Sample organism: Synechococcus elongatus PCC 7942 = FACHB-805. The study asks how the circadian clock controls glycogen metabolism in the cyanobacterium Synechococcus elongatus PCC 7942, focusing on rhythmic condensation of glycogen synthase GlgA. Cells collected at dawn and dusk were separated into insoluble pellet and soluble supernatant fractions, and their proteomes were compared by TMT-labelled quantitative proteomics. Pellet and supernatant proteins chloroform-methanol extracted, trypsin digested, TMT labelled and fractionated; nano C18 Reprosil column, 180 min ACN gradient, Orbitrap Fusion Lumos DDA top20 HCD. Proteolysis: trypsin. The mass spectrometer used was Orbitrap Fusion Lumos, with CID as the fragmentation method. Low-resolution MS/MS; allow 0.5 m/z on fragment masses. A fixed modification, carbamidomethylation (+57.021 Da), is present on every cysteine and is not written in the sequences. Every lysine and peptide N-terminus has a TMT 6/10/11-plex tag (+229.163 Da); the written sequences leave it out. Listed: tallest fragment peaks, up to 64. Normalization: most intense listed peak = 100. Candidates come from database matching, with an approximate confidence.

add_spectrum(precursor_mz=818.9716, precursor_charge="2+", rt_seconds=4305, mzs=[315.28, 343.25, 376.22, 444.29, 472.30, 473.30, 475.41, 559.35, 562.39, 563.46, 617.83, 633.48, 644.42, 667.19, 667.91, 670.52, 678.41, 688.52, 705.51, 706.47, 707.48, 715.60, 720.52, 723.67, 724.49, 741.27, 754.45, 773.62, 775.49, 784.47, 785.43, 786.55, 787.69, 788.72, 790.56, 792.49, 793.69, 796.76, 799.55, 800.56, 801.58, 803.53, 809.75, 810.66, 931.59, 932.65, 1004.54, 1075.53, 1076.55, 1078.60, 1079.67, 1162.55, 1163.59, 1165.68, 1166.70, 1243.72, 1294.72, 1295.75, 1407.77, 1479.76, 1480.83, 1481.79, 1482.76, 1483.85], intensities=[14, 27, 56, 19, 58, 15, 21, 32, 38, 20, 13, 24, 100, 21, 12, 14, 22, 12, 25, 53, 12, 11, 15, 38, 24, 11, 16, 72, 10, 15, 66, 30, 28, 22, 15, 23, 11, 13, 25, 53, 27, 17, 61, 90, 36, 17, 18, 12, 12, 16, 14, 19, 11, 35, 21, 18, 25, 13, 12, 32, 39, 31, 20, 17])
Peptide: LESFNPSASVK [confident]
Mods: only the fixed ones
Theoretical neutral mass: 1635.9238 Da
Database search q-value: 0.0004
Protein: Cysteine synthase (Synpcc7942_1466, Q31N73)
Observed mass: 1635.929 Da
Explained peaks: 315.28 (a1); 343.25 (b1); 376.22 (y1); 444.29 (a2); 472.30 (b2); 473.30 (b2 M+1); 475.41 (y2); 559.35 (b3); 562.39 (y3); 633.48 (y4); 678.41 (a4); 706.47 (b4); 707.48 (b4 M+1); 720.52 (y5); 792.49 (a5); 799.55 (y6-H2O); 803.53 (b5-NH3); 809.75 (precursor-H2O 2+); 931.59 (y7); 932.65 (y7 M+1); 1004.54 (b7); 1075.53 (b8); 1078.60 (y8); 1079.67 (y8 M+1); 1162.55 (b9); 1163.59 (b9 M+1); 1165.68 (y9); 1166.70 (y9 M+1); 1243.72 (b10-H2O); 1294.72 (y10); 1295.75 (y10 M+1)